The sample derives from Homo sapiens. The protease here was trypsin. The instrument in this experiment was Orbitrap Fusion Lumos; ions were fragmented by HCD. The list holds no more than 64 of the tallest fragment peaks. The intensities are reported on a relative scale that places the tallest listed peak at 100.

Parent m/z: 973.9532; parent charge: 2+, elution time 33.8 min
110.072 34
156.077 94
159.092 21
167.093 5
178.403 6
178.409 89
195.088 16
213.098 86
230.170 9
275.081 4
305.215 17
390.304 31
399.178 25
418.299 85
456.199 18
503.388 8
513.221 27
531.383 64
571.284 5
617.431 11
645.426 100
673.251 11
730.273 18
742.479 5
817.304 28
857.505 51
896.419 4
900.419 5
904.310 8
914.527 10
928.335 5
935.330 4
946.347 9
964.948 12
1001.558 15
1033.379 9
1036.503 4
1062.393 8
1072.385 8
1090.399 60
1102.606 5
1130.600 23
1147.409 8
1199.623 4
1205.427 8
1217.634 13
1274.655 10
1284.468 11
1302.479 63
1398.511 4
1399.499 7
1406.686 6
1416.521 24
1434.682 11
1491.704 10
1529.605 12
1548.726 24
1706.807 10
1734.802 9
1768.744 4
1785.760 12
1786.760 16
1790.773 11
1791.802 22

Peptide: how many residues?
Residue count: 16.

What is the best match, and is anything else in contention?
[TMTpro]-LINPDGSESGC[Carbamidomethyl]GGWGH, high

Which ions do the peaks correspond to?
645.426,b3+
156.077,y1+
213.098,y2+
418.299,b1+
531.383,b2+
1302.479,y13+
1090.399,y11+
857.505,b5+
110.072,imm(H)
390.304,a1+
817.304,y8+
513.221,y5+
399.178,y3+
1416.521,y14+
1548.726,b13+
1130.600,b8+
159.092,imm(W)
730.273,y7+
456.199,y4+
305.215,whole tag
195.088,y2-H2O+
1001.558,b7+
1217.634,b9+
1529.605,y15+
964.948,parent-H2O++
1284.468,y13-H2O+
1434.682,b11+
673.251,y6+
617.431,a3+
1274.655,b10+
914.527,b6+
1491.704,b12+
1706.807,a14+
1033.379,y10+
1734.802,b14+
946.347,y9+
503.388,a2+
1205.427,y12+
1072.385,y11-H2O+
1399.499,y14-NH3+
1406.686,a11+
1102.606,a8+
742.479,b4+
928.335,y9-H2O+
1199.623,b9-H2O+
1398.511,y14-H2O+
275.081,GC[Carbamidomethyl]G internal

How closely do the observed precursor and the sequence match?
Against the calculated m/z of 973.9529, the error is +0.3 ppm.